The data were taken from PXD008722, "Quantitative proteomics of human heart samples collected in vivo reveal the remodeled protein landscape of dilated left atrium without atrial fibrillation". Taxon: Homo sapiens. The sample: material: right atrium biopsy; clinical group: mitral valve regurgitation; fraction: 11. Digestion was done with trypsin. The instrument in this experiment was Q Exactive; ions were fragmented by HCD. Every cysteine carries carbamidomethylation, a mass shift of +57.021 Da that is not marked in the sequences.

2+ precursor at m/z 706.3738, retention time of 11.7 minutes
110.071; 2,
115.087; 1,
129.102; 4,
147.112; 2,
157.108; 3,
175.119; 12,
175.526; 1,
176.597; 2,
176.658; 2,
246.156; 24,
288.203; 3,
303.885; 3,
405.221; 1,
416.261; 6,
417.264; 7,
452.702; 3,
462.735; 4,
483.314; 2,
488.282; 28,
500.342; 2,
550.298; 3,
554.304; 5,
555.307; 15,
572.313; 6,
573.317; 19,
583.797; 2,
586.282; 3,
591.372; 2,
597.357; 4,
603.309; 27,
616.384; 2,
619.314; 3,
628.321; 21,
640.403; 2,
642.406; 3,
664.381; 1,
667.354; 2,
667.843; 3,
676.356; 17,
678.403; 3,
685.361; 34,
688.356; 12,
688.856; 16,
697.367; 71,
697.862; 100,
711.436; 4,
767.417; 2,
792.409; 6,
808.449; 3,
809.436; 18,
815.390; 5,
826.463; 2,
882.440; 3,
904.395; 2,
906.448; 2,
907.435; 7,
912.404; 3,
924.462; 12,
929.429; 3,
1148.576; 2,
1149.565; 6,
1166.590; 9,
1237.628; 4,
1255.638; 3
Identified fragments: {"y1": 175.12, "y2": 246.16, "y4": 488.28, "y5": 603.31, "y7": 815.39, "y8": 929.43, "y11": 1255.64, "y11++": 628.32, "b4": 483.31, "b5": 597.36, "b7": 809.44, "b7++": 405.22, "b8": 924.46, "b8++": 462.74, "b10": 1166.59, "b10++": 583.80, "b11": 1237.63, "b11++": 619.31, "y1-H2O": 157.11, "y5-NH3": 586.28, "y8-NH3": 912.40, "b7-NH3": 792.41, "b8-H2O": 906.45, "b8-NH3": 907.44, "b10-H2O": 1148.58, "b10-NH3": 1149.57, "parent-H2O++": 697.37, "parent-NH3++": 697.86}
Top hit: RAVRNPDDLEAR
Assignment confidence: 99%
Formula: C57H98N22O20
Backbone bonds with an ion: 7 of 11
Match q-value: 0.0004
Protein: Hydroxyacid-oxoacid transhydrogenase, mitochondrial (ADHFE1, Q8IWW8)
Order not fixed by the main ion series: A2-R4, P6-D7, L9-E10